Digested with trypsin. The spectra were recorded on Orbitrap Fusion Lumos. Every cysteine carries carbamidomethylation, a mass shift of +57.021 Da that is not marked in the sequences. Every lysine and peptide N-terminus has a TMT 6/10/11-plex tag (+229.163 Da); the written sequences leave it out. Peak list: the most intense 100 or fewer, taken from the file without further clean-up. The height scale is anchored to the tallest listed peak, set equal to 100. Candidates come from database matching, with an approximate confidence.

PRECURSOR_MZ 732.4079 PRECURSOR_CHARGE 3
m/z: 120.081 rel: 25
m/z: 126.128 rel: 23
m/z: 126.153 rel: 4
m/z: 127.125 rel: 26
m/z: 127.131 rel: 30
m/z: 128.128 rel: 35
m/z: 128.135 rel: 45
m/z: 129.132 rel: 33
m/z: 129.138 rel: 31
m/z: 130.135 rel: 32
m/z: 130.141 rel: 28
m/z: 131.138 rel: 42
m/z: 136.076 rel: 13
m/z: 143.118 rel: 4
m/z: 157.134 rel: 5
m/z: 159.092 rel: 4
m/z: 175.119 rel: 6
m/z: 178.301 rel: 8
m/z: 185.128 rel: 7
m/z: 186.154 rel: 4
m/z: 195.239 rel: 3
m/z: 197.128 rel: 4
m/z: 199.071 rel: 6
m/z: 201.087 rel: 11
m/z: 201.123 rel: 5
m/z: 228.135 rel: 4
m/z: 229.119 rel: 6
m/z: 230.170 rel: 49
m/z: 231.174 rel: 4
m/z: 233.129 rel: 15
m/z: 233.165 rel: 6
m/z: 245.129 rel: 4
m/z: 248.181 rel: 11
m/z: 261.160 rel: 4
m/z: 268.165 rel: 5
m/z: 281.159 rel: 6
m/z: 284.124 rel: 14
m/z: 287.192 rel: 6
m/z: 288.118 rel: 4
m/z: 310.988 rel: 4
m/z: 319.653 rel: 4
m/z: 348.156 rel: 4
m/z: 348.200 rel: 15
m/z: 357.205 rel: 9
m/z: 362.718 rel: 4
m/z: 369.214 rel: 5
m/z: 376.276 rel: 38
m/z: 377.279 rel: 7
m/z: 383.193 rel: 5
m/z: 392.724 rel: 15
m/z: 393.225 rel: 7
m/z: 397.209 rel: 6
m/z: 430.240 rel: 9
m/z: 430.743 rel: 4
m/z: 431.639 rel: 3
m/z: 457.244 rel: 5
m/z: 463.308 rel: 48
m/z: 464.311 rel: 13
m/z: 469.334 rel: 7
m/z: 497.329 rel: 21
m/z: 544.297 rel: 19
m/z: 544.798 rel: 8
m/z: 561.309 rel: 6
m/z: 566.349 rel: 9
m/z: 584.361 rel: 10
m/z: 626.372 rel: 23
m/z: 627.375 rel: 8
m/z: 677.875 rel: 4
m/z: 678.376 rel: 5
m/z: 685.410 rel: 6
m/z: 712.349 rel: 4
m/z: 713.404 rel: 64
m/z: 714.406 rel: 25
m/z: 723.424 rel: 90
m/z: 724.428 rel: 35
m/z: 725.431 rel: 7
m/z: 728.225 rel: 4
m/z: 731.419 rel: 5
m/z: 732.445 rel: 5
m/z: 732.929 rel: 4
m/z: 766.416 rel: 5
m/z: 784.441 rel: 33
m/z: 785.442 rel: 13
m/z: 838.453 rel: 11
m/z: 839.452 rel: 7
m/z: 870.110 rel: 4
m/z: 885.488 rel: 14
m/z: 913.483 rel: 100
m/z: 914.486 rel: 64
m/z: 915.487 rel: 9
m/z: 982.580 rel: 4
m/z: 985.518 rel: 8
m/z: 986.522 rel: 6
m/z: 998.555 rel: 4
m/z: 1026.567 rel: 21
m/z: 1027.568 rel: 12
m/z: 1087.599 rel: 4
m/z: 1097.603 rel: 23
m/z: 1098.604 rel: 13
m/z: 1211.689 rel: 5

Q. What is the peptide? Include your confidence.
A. GPLSEAELALFDPYSK
Match confidence: very strong, 99%
Alternatives: n/a

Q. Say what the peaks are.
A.
376.276,y1
463.308,y2
626.372,y3
723.424,y4
838.453,y5
985.518,y6
287.192,b1
497.329,b3
584.361,b4
713.404,b5
784.441,b6
913.483,b7
1026.567,b8
1097.603,b9
566.349,b4-H2O
469.334,a3
685.410,a5
885.488,a7
157.134,int LA-CO
185.128,int LA
201.087,int EA
201.123,int LS
233.165,int LF-CO
261.160,int LF
288.118,int SEA
348.156,int PYS
120.081,immonium F
136.076,immonium Y
230.170,cleaved tag
126.128,tag reporter
127.125,tag reporter
127.131,tag reporter
128.128,tag reporter
128.135,tag reporter
129.132,tag reporter
129.138,tag reporter
130.135,tag reporter
130.141,tag reporter
131.138,tag reporter
231.174,cleaved tag iso1
377.279,y1 iso1
464.311,y2 iso1
627.375,y3 iso1
714.406,b5 iso1
724.428,y4 iso1
725.431,y4 iso2
785.442,b6 iso1
839.452,y5 iso1
914.486,b7 iso1
915.487,b7 iso2
986.522,y6 iso1
1027.568,b8 iso1
1098.604,b9 iso1